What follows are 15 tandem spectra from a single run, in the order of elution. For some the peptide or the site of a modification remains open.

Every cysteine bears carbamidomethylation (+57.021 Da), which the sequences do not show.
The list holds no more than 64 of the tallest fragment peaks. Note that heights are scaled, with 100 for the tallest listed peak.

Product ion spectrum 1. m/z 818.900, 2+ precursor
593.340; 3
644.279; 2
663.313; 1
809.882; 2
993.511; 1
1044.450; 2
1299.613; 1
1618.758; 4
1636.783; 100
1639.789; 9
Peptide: FFHPDREDAALYR
Confidence in the match: 90%
Other possibilities: none
Marked peaks: y5 593.340; y8 993.511; b5 644.279; b8 1044.450; b11 1299.613; y11-NH3++ 663.313; precursor-H2O++ 809.882; precursor 1636.783

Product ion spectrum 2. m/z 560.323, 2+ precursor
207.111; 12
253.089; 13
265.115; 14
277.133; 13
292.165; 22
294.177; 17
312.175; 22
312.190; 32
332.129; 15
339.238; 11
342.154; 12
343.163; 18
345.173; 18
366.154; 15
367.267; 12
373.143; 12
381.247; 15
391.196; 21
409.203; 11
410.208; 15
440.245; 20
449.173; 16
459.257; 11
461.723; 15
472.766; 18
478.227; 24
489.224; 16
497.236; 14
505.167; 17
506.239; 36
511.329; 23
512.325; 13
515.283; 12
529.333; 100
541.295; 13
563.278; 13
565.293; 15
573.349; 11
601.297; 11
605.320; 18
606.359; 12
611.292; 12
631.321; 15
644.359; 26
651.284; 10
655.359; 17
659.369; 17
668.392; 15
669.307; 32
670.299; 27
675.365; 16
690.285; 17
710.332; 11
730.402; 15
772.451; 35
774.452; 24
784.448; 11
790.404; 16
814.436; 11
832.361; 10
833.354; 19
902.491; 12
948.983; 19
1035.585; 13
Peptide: LSFKDPLTAK
Confidence in the match: 90%
Other possibilities: none
Marked peaks: y5 529.333; y6 644.359; y7 772.451; b8 902.491; y5-H2O 511.329; b4-NH3 459.257

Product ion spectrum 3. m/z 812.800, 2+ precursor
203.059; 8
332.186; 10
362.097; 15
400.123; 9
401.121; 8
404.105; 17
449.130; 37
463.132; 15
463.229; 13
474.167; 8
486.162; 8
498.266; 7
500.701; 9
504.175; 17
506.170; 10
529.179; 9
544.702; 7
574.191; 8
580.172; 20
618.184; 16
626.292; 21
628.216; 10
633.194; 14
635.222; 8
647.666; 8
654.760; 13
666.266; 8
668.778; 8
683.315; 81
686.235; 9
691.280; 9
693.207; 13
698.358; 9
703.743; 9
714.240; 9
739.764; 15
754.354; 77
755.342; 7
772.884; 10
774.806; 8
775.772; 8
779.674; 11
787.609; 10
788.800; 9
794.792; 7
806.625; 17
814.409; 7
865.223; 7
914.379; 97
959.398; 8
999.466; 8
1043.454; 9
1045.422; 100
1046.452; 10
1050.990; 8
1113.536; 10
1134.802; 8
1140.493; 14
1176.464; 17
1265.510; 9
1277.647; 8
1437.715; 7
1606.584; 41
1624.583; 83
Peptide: MDDSMMCAGYMQGK
Confidence in the match: 99%
Other possibilities: none
Marked peaks: y3 332.186; y4 463.229; y5 626.292; y6 683.315; y7 754.354; y8 914.379; y9 1045.422; y10 1176.464; b3 362.097; b4 449.130; b5 580.172; b6-H2O 693.207; precursor 1624.583

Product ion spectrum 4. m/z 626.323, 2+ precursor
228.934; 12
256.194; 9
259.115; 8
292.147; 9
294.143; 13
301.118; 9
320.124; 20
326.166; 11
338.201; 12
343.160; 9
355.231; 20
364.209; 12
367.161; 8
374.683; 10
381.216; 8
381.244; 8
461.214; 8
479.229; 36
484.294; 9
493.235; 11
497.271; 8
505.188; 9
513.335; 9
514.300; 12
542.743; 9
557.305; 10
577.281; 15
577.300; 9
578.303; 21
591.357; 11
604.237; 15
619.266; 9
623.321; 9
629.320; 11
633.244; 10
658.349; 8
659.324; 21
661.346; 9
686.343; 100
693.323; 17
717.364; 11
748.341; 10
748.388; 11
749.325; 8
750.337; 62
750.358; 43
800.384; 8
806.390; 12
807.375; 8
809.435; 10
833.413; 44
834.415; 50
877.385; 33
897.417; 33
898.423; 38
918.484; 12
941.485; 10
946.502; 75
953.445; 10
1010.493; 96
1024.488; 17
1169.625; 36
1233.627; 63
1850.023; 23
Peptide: QLLFGDVGQM(ox)K
Confidence in the match: 99%
Other possibilities: none
Marked peaks: y2 294.143; y4 479.229; y5 578.303; y6 693.323; y7 750.337; y8 897.417; y9 1010.493; b3 355.231; y4-H2O 461.214; y5-CH4SO 514.300; y6-CH4SO 629.320; y7-CH4SO 686.343; y7-NH3++ 367.161; y8-CH4SO 833.413; y9-CH4SO 946.502; b4-H2O 484.294; b9-NH3 941.485; FGD internal 320.124; y8 M+1 898.423

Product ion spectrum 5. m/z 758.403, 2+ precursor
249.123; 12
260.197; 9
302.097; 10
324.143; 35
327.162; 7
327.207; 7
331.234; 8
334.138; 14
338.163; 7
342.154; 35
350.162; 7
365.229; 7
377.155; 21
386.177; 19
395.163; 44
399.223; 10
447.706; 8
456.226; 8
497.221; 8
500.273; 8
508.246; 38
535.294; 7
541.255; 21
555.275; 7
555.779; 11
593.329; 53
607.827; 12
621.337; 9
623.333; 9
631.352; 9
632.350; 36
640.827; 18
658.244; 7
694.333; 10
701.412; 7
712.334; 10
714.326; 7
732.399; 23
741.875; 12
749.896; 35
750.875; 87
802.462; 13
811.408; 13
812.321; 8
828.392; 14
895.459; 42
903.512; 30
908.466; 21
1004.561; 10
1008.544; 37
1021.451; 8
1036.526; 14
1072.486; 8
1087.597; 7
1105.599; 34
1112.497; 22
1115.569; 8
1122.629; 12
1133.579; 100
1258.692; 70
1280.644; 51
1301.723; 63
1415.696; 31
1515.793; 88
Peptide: EQHIIYTWQGLK
Confidence in the match: 95%
Other possibilities: none
Marked peaks: y2 260.197; y5 631.352; y6 732.399; y7 895.459; y8 1008.544; y10 1258.692; b3 395.163; b4 508.246; b5 621.337; b3-H2O 377.155; precursor-NH3++ 749.896; precursor 1515.793
Likely co-fragmented peptide: ITPVTTTTEIQAIK, 2+, precursor 758.43. Ions: y3 331.234; y6 701.412; y7 802.462; y8 903.512; y9 1004.561; y10 1105.599; y12 1301.723

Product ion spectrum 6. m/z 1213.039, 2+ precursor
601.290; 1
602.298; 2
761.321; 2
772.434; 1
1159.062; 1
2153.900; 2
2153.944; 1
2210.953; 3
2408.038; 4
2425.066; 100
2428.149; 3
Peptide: TLGVGLCVTSCSLDSNCPNDQK
Confidence in the match: 60%
Other possibilities: none
Marked peaks: y5 601.290; y6 761.321; y19 2153.944; y20 2210.953; precursor 2425.066

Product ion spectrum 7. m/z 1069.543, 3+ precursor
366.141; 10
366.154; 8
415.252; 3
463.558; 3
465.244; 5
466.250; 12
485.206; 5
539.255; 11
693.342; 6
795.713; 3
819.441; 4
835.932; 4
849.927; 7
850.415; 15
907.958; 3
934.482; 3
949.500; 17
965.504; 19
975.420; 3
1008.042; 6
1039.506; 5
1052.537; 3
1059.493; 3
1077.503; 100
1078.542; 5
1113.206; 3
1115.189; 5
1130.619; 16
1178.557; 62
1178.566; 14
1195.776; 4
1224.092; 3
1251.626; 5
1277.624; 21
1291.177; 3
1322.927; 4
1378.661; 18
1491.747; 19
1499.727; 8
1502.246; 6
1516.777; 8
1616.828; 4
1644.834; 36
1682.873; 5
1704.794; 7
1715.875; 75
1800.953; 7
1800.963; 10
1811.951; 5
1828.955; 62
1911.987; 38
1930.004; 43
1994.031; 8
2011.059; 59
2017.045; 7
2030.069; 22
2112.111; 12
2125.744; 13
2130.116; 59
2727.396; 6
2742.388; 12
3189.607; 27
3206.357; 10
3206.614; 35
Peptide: VFFAPEKPTITGNNQAITVTPETGSSSEVGK
Confidence in the match: 90%
Other possibilities: none
Marked peaks: y7 693.342; y11 1077.503; y11++ 539.255; y12 1178.557; y13 1277.624; y14 1378.661; y15 1491.747; y27 2742.388; b4 465.244; b7 819.441; b10 1130.619; b14 1516.777; b15 1644.834; b16 1715.875; b17 1828.955; b18 1930.004; b18++ 965.504; b20 2130.116; b29++ 1502.246; y11-H2O 1059.493; b16-NH3++ 849.927; b17-NH3 1811.951; b18-H2O 1911.987; b19-H2O 2011.059; b20-H2O 2112.111; a17 1800.963; precursor 3206.614; ITVT internal 415.252

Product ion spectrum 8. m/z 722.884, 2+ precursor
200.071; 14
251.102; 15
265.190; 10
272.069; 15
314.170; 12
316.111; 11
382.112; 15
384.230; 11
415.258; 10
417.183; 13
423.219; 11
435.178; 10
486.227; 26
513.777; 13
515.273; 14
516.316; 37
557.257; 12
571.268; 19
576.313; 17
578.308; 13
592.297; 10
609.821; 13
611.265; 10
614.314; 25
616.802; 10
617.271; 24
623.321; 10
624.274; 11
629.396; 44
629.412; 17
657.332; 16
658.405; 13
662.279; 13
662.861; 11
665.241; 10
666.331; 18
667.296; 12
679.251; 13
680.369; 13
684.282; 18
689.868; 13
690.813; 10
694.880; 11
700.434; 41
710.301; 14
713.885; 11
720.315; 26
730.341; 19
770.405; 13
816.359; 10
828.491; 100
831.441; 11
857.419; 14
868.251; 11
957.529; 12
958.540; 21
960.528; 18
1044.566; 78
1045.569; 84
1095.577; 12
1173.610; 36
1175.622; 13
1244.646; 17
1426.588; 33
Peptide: SLAESEQALDLIR
Confidence in the match: 99%
Other possibilities: none
Marked peaks: y4 516.316; y5 629.396; y6 700.434; y7 828.491; y8 957.529; y9 1044.566; y10 1173.610; y11 1244.646; b6 617.271; y9-H2O++ 513.777; y10-H2O++ 578.308; y11-NH3++ 614.314; precursor-H2O++ 713.885; LAE internal 314.170; y9 M+1 1045.569

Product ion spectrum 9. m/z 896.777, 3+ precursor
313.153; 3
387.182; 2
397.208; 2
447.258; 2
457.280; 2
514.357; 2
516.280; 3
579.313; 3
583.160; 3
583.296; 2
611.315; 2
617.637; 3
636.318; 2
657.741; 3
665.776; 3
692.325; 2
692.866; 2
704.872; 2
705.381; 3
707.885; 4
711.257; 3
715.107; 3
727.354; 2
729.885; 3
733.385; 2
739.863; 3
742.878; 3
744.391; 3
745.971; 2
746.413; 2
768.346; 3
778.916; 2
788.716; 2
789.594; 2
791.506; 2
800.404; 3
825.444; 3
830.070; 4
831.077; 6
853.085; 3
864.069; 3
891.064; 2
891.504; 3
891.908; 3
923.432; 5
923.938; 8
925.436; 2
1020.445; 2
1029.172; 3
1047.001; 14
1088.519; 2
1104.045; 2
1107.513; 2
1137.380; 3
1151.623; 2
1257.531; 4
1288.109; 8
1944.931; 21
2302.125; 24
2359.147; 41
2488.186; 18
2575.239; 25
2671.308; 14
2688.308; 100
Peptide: ISEGPLFVSSVQHMSSIEINEEGAK
Confidence in the match: 90%
Other possibilities: none
Marked peaks: y17++ 923.432; y18 1944.931; y21 2302.125; y22 2359.147; y23 2488.186; y23+++ 830.070; y24 2575.239; y24++ 1288.109; b4 387.182; b7 744.391; b15++ 800.404; b6-H2O 579.313; b8-H2O 825.444; precursor 2688.308; EGPL internal 397.208; LFVS internal 447.258; PLFV internal 457.280; y17++ M+1 923.938

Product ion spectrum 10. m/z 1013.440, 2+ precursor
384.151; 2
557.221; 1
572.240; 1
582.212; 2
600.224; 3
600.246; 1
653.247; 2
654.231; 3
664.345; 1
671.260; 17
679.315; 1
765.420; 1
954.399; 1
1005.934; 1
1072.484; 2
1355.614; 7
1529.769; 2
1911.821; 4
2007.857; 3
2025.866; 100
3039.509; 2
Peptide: NPDGSEAPWCFTSLSAMR
Confidence in the match: 90%
Other possibilities: none
Marked peaks: y6 664.345; y9 1072.484; y11 1355.614; y17 1911.821; b4 384.151; b6 600.224; b7 671.260; b9 954.399; b6-H2O 582.212; b7-H2O 653.247; b7-NH3 654.231; precursor 2025.866; PDGSEA internal 557.221

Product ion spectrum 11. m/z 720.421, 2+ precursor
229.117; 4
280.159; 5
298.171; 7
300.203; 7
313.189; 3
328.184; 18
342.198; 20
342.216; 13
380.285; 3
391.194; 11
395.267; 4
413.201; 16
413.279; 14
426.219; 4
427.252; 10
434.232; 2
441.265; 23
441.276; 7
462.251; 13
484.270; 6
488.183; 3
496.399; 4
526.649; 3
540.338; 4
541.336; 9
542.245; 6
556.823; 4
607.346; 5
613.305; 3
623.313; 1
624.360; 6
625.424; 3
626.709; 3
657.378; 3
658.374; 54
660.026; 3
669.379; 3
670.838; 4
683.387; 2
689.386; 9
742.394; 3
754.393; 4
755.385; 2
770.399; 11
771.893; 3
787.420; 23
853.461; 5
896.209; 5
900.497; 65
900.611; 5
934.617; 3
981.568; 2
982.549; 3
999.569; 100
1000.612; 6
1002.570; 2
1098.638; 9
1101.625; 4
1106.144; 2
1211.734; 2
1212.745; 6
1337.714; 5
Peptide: IDLVVLEPVTDVK
Confidence in the match: 99%
Other possibilities: none
Marked peaks: y4 462.251; y6 658.374; y7 787.420; y8 900.497; y9 999.569; y10 1098.638; y11 1211.734; b2 229.117; b3 342.198; b4 441.276; b5 540.338; y7-NH3 770.399; y9-H2O 981.568; y9-NH3 982.549; DLV internal 328.184; PVTD internal 413.201; DLVV internal 427.252

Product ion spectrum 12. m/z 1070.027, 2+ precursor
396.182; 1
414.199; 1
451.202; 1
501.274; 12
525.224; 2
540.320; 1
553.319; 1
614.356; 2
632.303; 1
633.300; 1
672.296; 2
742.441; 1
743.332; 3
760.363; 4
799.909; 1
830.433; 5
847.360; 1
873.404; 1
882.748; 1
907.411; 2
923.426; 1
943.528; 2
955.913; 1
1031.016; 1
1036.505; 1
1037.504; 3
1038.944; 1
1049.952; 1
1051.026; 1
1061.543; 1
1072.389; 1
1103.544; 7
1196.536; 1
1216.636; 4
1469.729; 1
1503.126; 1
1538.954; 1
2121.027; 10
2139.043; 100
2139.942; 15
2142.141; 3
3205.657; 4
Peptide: QGDIQFAYICISEIPQTR
Confidence in the match: 90%
Other possibilities: none
Marked peaks: y4 501.274; y5 614.356; y7 830.433; y8 943.528; y9 1103.544; y10 1216.636; b4 414.199; b7 760.363; b8 923.426; b9 1036.505; b10 1196.536; b4-H2O 396.182; b5-NH3 525.224; b6-NH3 672.296; b7-NH3 743.332; precursor 2139.043

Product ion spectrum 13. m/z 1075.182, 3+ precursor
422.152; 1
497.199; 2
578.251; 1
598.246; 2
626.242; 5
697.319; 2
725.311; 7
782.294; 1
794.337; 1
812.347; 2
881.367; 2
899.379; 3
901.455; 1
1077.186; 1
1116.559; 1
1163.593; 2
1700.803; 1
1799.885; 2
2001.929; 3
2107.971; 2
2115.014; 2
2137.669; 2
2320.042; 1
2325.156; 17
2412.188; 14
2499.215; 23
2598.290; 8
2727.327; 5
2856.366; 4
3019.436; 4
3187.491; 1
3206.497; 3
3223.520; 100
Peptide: GFYEEVSSPLLSDVHFHYPDNTVNSLTR
Confidence in the match: 90%
Other possibilities: none
Marked peaks: y10 1116.559; y14 1700.803; y15 1799.885; y17 2001.929; y18 2115.014; y20 2325.156; y21 2412.188; y22 2499.215; y23 2598.290; y24 2727.327; y25 2856.366; y26 3019.436; b4 497.199; b5 626.242; b6 725.311; b7 812.347; b8 899.379; b18 2107.971; b20 2320.042; b7-H2O 794.337; b8-H2O 881.367; a5 598.246; a6 697.319; precursor 3223.520; YEE internal 422.152

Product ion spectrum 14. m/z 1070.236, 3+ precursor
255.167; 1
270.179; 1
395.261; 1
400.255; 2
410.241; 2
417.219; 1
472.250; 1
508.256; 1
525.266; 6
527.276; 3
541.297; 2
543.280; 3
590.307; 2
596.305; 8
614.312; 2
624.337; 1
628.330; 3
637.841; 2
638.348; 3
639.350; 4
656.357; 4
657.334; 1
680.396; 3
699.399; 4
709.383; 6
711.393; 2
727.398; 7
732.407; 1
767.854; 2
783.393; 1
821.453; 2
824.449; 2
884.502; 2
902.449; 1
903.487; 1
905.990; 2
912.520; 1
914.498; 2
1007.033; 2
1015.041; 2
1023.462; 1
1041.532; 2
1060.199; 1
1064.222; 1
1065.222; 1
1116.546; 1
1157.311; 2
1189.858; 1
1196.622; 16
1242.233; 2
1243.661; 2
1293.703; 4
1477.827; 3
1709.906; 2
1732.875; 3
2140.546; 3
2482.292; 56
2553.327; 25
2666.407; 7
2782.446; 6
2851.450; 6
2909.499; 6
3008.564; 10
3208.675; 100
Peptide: LSVGADLAPEVQILAYCVLPSENVVVHSTK
Confidence in the match: 90%
Other possibilities: none
Marked peaks: y4 472.250; y11 1196.622; y18++ 1015.041; y22 2482.292; y23 2553.327; y24 2666.407; y27 2909.499; y28 3008.564; b6 543.280; b7 656.357; b8 727.398; b9 824.449; b13 1293.703; b15 1477.827; y11-NH3++ 590.307; b5-H2O 410.241; b6-H2O 525.266; b7-H2O 638.348; b8-H2O 709.383; a8 699.399; precursor-H2O+++ 1064.222; precursor 3208.675; PEVQIL internal 680.396

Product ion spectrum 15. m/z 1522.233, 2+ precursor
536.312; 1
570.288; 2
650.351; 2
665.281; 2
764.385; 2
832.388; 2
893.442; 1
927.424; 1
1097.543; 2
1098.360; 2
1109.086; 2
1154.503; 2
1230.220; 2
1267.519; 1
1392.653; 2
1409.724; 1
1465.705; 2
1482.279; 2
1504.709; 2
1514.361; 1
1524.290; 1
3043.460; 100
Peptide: LNDLNEIDNFAIEVFAQGFENNFELK
Confidence in the match: 90%
Other possibilities: none
Marked peaks: y4 536.312; y5 650.351; y6 764.385; y7 893.442; y9 1097.543; y25++ 1465.705; b5 570.288; b8 927.424; precursor 3043.460

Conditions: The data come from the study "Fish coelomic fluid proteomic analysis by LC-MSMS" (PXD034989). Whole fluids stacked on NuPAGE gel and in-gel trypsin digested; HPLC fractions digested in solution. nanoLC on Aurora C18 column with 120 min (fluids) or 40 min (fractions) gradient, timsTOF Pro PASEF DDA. Proteins were cut into peptides with trypsin. The mass spectrometer used for acquisition was timsTOF Pro.